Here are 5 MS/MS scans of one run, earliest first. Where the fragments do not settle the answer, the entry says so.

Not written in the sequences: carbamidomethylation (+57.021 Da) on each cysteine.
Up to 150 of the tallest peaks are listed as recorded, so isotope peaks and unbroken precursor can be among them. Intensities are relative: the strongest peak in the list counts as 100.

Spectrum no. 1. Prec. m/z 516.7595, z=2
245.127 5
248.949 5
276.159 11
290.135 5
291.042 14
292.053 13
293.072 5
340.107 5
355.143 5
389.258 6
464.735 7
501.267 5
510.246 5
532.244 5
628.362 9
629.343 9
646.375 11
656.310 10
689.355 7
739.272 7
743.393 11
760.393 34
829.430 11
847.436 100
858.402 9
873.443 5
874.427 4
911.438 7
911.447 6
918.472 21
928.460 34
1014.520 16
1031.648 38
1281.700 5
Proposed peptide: NASNEQLTR (0.90)
Mods: none | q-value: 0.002
Matched peaks:
245.13 a3
389.26 y3
760.39 y6
829.43 y7-H2O
847.44 y7
858.40 b8
918.47 y8

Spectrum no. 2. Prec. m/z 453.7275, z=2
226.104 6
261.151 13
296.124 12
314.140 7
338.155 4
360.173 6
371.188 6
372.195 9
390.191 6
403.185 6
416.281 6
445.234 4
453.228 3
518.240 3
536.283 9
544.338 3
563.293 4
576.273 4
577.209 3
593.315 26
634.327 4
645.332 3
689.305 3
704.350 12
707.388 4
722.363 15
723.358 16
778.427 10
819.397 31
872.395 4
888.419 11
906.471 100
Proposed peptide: SPEGFQNK (0.50)
Matched peaks:
261.15 y2
296.12 b3-H2O
314.14 b3
372.20 y3-NH3
536.28 y4
576.27 y5-NH3
593.32 y5
704.35 y6-H2O
819.40 y7

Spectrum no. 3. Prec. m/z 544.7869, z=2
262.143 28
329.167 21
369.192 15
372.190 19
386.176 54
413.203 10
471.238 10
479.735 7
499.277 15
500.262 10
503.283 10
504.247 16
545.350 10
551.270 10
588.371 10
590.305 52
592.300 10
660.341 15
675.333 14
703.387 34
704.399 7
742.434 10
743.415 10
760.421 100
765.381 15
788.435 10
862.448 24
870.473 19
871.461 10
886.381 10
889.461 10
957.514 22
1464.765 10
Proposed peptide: (+42.01)-ASQGISLQDK (0.95)
Mods: acetylation on the N-terminus | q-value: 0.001
Matched peaks:
262.14 y2
372.19 y3-H2O
503.28 y4
590.31 y5
703.39 y6
760.42 y7
870.47 y8-H2O
871.46 y8-NH3
957.51 y9-H2O

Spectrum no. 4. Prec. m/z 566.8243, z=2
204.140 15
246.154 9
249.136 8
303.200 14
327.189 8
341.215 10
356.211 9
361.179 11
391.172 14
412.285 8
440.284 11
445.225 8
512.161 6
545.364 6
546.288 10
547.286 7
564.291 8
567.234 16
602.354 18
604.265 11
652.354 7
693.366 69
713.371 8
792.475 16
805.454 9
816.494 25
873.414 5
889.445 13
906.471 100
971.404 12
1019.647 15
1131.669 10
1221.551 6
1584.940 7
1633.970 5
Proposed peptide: LINVYGPQTK (0.55)
Matched peaks:
341.22 b3
440.28 b4
445.23 y8-NH3++
693.37 y6
889.45 y8-NH3
906.47 y8

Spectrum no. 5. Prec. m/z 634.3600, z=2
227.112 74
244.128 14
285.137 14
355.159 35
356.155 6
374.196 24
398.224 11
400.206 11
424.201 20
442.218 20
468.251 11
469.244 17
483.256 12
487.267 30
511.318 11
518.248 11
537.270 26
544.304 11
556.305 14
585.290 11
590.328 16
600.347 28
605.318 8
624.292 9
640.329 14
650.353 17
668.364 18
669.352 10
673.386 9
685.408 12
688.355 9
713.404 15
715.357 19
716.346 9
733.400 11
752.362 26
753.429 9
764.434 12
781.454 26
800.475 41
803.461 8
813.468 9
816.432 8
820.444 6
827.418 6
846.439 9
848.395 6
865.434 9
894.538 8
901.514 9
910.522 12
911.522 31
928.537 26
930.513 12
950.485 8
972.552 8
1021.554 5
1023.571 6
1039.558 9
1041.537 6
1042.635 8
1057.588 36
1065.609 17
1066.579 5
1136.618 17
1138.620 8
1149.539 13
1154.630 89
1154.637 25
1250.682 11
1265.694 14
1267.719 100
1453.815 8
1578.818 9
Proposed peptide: no reliable match

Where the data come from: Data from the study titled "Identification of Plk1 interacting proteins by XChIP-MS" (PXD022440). The sample was prepared from Xenopus laevis. Digest: trypsin. MS/MS acquired on TripleTOF 4600.